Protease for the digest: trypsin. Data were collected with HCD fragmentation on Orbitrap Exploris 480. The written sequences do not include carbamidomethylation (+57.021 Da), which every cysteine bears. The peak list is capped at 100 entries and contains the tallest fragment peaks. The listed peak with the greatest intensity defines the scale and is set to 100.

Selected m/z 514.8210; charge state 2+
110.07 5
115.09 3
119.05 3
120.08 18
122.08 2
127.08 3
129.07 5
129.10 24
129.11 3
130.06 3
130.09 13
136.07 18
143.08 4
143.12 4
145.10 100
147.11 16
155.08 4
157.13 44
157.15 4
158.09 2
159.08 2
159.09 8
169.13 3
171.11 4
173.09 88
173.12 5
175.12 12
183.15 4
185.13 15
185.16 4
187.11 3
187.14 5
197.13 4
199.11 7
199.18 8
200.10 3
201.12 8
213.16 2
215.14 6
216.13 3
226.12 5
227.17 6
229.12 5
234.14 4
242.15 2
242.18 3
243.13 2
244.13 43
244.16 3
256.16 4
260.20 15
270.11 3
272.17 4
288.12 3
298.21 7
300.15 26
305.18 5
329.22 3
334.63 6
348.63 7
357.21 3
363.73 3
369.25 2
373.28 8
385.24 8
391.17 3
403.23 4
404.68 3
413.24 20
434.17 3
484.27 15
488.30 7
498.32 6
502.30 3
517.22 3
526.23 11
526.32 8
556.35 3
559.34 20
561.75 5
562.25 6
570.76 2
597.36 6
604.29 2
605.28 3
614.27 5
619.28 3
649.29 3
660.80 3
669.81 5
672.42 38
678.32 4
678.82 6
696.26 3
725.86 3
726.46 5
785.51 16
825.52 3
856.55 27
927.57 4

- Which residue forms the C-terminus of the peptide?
  Lysine, symbol K.

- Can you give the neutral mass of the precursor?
  By the relation M = (m/z − 1.00728) × 2, M is 1027.627 Da.

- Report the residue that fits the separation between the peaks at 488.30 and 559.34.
  Measured gap 71.04 versus residue mass 71.04: a match to alanine (A).

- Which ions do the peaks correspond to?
  147.11 [y1 +K], 260.20 [y2 +L], 373.28 [y3 +I], 488.30 [y4 +N[+0.9840]], 559.34 [y5 +A], 672.42 [y6 +L], 785.51 [y7 +I], 856.55 [y8 +A], 173.09 [b2 +TA], 244.13 [b3 +A], 357.21 [b4 +I], 129.10 [y1-H2O], 130.09 [y1-NH3], 242.18 [y2-H2O], 155.08 [b2-H2O], 226.12 [b3-H2O], 145.10 [a2], 216.13 [a3], 115.09 [internal AA-CO], 143.08 [internal AA], 157.13 [internal AI-CO], 185.13 [internal AI], 199.18 [internal IL-CO], 201.12 [internal N[+0.9840]I-CO], 227.17 [internal IL], 229.12 [internal N[+0.9840]I], 256.16 [internal AAI], 298.21 [internal AIL], 300.15 [internal LAN[+0.9840]], 369.25 [internal AAIL], 413.24 [internal ILAN[+0.9840]]

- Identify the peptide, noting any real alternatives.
  TAAILAN[+0.9840]ILK
P(correct): 0.99

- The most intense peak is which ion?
  The peak at m/z 145.10 is the ion a2, which here means the first 2 residues (TA), charge 1+, minus CO.

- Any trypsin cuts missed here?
  None present.

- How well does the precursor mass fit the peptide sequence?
  Using the theoretical m/z of 514.8211, one obtains an error of -0.3 ppm.